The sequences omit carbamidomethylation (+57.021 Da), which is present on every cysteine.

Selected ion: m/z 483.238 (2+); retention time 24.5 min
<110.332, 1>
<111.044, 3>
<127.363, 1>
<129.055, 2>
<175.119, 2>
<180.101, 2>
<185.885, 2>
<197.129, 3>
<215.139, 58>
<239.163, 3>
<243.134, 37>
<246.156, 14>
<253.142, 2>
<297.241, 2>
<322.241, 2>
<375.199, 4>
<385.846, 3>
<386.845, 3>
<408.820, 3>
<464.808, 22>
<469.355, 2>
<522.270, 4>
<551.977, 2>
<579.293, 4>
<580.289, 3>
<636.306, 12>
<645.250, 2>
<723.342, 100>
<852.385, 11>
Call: LESGGFEAR
Estimated probability: 99%
PTMs: none; Elemental formula: C41H64N12O15; Calculated monoisotopic mass: 964.4614 Da; Intensity explained: 79%; Bond coverage: 8 of 8; From protein: Exocyst complex component 8 (EXOC8, Q8IYI6); Location: 17-25; Precursor neutral mass: 964.461 Da
Explained peaks: y(1) at 175.119; a(2) at 215.139; b(2) at 243.134; y(2) at 246.156; y(3) at 375.199; y(4) at 522.270; y(5) at 579.293; y(6) at 636.306; y(7) at 723.342; y(8) at 852.385

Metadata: Source species: Homo sapiens. Fragmentation by HCD.